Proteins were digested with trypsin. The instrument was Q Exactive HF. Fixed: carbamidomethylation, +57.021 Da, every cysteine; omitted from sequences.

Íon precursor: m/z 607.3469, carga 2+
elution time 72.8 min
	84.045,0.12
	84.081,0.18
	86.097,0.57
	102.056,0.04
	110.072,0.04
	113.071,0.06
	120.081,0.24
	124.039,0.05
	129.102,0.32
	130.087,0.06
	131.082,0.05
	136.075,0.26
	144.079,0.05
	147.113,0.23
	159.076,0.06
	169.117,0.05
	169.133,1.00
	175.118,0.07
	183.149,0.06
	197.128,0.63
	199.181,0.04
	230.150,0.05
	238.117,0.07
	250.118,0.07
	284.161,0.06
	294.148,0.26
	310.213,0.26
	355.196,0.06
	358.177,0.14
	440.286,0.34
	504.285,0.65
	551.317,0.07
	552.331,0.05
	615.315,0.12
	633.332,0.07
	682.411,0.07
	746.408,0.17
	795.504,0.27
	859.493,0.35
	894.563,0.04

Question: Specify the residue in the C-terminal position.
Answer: The residue is lysine (K).

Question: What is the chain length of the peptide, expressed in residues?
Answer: Residues: 11.

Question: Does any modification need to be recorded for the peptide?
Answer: Yes, this peptide has oxidation on M10.

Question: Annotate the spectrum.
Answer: {"147.11": "y1 +K", "294.15": "y2 +M[Oxidation]", "504.29": "y4 +PI", "633.33": "y5 +E", "746.41": "y6 +L", "859.49": "y7 +L", "159.08": "b2 +AS", "355.20": "b4 +PV", "129.10": "y1-H2O", "130.09": "y1-NH3", "230.15": "y2-CH4SO", "440.29": "y4-CH4SO", "615.32": "y5-H2O", "682.41": "y6-CH4SO", "894.56": "y8-CH4SO", "238.12": "b3-H2O", "131.08": "a2", "284.16": "SPV internal", "310.21": "PVL internal", "358.18": "PIM[Oxidation] internal", "84.05": "Imm-E-H2O", "84.08": "Imm-K-NH3", "86.10": "Imm-L/I", "102.06": "Imm-E"}

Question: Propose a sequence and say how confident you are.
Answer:
- ASPVLLEPIM[Oxidation]K - very strong, 99%